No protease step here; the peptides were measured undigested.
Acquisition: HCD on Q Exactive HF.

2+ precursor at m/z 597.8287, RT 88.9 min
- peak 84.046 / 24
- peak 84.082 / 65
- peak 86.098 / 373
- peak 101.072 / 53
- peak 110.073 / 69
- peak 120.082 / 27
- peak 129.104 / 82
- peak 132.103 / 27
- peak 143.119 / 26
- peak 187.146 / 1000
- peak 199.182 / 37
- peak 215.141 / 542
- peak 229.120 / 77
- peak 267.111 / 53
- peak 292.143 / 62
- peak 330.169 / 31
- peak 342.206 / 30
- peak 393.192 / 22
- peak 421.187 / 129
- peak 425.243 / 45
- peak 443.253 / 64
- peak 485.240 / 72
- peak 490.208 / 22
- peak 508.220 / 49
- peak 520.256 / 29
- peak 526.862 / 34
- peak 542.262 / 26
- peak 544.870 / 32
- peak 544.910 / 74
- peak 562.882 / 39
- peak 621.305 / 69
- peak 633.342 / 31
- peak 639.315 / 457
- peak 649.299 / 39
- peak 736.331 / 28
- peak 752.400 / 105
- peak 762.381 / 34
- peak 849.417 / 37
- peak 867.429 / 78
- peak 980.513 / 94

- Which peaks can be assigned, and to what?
  84.046  imm. E-H2O
86.098  imm. L/I
110.073  imm. H
132.103  y1
187.146  a2
215.141  b2
229.120  ID internal
267.111  HE internal
292.143  PGH internal
330.169  y3-H2O
342.206  LID internal
421.187  PGHE internal
425.243  b4-H2O
443.253  b4
485.240  y4
508.220  PGHES internal
542.262  y5
621.305  y6-H2O
639.315  y6
752.400  y7
849.417  y8-H2O
867.429  y8
980.513  y9

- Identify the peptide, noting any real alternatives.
  TLIDLPGHESL, almost certain, 99%